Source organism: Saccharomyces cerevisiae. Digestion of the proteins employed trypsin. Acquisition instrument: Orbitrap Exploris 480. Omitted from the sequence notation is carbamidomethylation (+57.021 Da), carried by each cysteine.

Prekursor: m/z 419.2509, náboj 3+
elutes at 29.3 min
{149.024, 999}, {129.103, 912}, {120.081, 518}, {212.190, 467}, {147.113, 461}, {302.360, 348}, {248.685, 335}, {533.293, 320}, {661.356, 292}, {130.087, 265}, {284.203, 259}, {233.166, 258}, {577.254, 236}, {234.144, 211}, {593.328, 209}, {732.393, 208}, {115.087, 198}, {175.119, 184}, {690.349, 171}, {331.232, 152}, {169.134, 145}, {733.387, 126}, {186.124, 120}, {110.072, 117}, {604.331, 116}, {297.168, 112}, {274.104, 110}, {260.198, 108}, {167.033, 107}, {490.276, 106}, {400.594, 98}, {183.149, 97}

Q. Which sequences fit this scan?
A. GKKPIAGASDALK
Confidence in the match: 0.99
Alternative assignments: none found

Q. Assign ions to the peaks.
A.
| m/z | ion |
|---|---|
| 129.103 | y1-H2O |
| 130.087 | y1-NH3 |
| 147.113 | y1 |
| 186.124 | b2 |
| 260.198 | y2 |
| 274.104 | internal-ASD |
| 331.232 | y3 |
| 533.293 | y5 |
| 604.331 | y6 |
| 661.356 | y7 |
| 732.393 | y8 |

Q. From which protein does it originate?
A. Mitochondrial hydrolase YKR070W (YKR070W, P36151), residues 27 to 39.

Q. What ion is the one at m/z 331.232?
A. The identity of the m/z 331.232 peak is y3: the last 3 residues (ALK), charge 1+.